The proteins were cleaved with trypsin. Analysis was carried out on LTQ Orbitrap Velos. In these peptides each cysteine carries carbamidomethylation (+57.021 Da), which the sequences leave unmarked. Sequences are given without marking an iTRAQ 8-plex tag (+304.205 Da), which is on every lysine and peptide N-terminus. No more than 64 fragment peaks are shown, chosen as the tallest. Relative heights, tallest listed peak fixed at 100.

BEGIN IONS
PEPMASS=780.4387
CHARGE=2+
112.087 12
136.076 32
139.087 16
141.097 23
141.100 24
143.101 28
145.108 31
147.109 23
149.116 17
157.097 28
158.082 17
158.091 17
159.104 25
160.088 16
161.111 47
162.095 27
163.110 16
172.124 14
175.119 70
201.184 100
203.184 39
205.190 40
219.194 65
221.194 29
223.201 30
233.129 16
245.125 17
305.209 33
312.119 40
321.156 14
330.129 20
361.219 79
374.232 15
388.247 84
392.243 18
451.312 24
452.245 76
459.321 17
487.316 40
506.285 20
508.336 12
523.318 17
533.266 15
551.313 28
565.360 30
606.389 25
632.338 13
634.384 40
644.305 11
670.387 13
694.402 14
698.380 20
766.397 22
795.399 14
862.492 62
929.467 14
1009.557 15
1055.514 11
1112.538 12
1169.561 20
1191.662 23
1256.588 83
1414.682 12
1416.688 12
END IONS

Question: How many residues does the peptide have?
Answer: It has 9 residues.

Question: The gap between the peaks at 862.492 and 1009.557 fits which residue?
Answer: Spacing 147.065 -> phenylalanine (F), residue mass 147.068.

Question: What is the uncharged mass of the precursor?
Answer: The neutral mass is 1558.863 Da, from (m/z − 1.00728) × 2.

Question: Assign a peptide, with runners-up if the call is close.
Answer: M[Oxidation]VFPAEGGK
Probability: 0.99

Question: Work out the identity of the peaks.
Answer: [(451.31, "y(1)"), (508.34, "y(2)"), (565.36, "y(3)"), (694.40, "y(4)"), (862.49, "y(6)"), (1009.56, "y(7)"), (452.25, "b(1)"), (551.31, "b(2)"), (698.38, "b(3)"), (487.32, "b(2)-CH4SO"), (634.38, "b(3)-CH4SO"), (523.32, "a(2)"), (670.39, "a(3)"), (305.21, "whole tag")]